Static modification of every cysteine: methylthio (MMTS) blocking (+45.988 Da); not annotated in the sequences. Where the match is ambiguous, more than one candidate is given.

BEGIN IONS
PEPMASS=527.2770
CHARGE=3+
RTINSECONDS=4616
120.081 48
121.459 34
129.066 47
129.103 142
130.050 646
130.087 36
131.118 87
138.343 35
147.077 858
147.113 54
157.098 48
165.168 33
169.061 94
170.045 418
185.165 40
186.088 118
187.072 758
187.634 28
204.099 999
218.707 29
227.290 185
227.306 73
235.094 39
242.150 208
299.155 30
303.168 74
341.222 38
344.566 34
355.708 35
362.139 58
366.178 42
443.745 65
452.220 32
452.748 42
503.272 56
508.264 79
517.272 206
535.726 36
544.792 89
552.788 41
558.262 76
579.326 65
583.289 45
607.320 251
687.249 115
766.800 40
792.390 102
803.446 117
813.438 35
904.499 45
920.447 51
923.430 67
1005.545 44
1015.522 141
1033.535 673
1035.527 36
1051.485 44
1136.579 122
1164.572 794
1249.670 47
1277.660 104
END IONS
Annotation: [(147.077, "y1 +Q"), (204.099, "y2 +G"), (303.168, "y3 +V"), (242.150, "b2 +LQ"), (341.222, "b3 +V"), (607.320, "b5 +EH"), (803.446, "b7 +PV"), (904.499, "b8 +T"), (452.748, "b8++"), (1033.535, "b9 +E"), (517.272, "b9++"), (1164.572, "b10 +M"), (1277.660, "b11 +I"), (129.066, "y1-H2O"), (130.050, "y1-NH3"), (186.088, "y2-H2O"), (187.072, "y2-NH3"), (443.745, "b8-H2O++"), (1015.522, "b9-H2O"), (508.264, "b9-H2O++"), (579.326, "a5"), (1005.545, "a9"), (1136.579, "a10"), (1249.670, "a11"), (129.103, "internal-VG-CO"), (157.098, "internal-VG"), (362.139, "internal-TEM"), (366.178, "internal-VEH"), (558.262, "internal-PVTEM")]
Proposed sequence: LQVEHPVTEMIVGQ
ID confidence: very high
Alternatives: none found
Modified residues: none | Elemental formula: C69H114N18O22S | Calculated monoisotopic mass: 1578.8076 Da | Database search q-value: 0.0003

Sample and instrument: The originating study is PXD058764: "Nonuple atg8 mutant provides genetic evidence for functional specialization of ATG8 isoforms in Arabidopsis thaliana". Sample: Arabidopsis thaliana. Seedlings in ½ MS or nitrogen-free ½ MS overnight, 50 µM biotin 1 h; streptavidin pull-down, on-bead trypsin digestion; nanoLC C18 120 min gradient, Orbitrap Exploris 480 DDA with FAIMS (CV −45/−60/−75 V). Sample conditions: strain: Col-0; material: seedlings, 7-day-old; extract: streptavidin pull-down of biotinylated proteins, on-bead trypsin digest. Digestion: trypsin. Instrument: Orbitrap Exploris 480, HCD.